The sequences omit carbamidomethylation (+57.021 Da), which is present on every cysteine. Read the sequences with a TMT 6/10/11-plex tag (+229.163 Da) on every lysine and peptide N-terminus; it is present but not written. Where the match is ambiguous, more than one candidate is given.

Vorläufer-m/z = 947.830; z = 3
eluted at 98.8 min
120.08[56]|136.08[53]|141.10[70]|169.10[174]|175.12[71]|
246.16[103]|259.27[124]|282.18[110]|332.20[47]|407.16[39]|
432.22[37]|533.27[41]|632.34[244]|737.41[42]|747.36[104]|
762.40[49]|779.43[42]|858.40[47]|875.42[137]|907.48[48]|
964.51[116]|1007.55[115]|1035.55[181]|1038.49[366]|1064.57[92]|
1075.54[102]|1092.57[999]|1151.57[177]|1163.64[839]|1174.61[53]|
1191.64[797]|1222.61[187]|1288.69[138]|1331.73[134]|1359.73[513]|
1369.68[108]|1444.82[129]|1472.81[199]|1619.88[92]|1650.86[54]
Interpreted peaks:
* 175.12 = y(1)
* 246.16 = y(2)
* 432.22 = y(4)
* 533.27 = y(5)
* 632.34 = y(6)
* 747.36 = y(7)
* 875.42 = y(8)
* 1038.49 = y(9)
* 1151.57 = y(10)
* 1222.61 = y(11)
* 1369.68 = y(12)
* 1650.86 = y(15)
* 779.43 = b(4)
* 907.48 = b(5)
* 964.51 = b(6)
* 1035.55 = b(7)
* 1092.57 = b(8)
* 1191.64 = b(9)
* 1288.69 = b(10)
* 1359.73 = b(11)
* 1472.81 = b(12)
* 1619.88 = b(13)
* 858.40 = y(8)-NH3
* 762.40 = b(4)-NH3
* 1075.54 = b(8)-NH3
* 1174.61 = b(9)-NH3
* 1007.55 = a(7)
* 1064.57 = a(8)
* 1163.64 = a(9)
* 1331.73 = a(11)
* 1444.82 = a(12)
* 141.10 = int PA-CO
* 169.10 = int PA
* 282.18 = int PAL
* 332.20 = int ALF
* 407.16 = int YQD
* 120.08 = imm F
* 136.08 = imm Y
Matches:
* RTYEQGAGVPALFAIYQDVTGEAR (secure)
Chemical formula: C124[13C]4H198N33[15N]O39
Monoisotopic mass: 2840.4660 Da
Matched intensity: 98%
Source protein: Ketol-acid reductoisomerase (NADP(+)) (ilvC, P37253)
Observed mass: 2840.468 Da

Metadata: The sample material stems from Bacillus subtilis PY79. Experimental condition: strain: PY79; material: mature spores; extract: high pH reversed-phase peptide fraction; fraction: 4. Proteolysis was carried out with trypsin. Spectra were acquired on Orbitrap Fusion.